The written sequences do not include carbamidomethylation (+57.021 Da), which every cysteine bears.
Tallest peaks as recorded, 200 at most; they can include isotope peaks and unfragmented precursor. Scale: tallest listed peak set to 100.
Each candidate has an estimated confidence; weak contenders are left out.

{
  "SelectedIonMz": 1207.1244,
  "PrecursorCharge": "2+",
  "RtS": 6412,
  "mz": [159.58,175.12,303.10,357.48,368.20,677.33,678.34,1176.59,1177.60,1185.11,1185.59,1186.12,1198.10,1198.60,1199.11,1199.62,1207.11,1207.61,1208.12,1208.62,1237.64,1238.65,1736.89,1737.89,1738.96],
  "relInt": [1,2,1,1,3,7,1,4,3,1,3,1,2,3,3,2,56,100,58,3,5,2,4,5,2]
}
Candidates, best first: {"PNRPPDAVLTDTTSLNQAALYR": "toss-up, 60%"}
Observed mass: 2412.234 Da
Ions assigned: y1 +R at 175.12 | y11 at 1237.64 | y16 at 1736.89 | b3 +PNR at 368.20 | b6 +PPD at 677.33 | b11 at 1176.59 | prec-NH3 2+ at 1198.60 | prec 2+ at 1207.11 | b6 iso1 at 678.34 | b11 iso1 at 1177.60 | prec-NH3 2+ iso1 at 1199.11 | prec-NH3 2+ iso2 at 1199.62 | prec 2+ iso1 at 1207.61 | prec 2+ iso2 at 1208.12 | prec 2+ iso3 at 1208.62 | y11 iso1 at 1238.65 | y16 iso1 at 1737.89

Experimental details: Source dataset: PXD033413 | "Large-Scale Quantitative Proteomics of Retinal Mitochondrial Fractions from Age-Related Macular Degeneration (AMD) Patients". Species of origin: Homo sapiens. Recorded for this sample: material: retinal pigment epithelium, organelle-enriched fraction; clinical group: early AMD (Minnesota Grading System stage 2). Cleaved with trypsin. Instrument used: Orbitrap Fusion Lumos.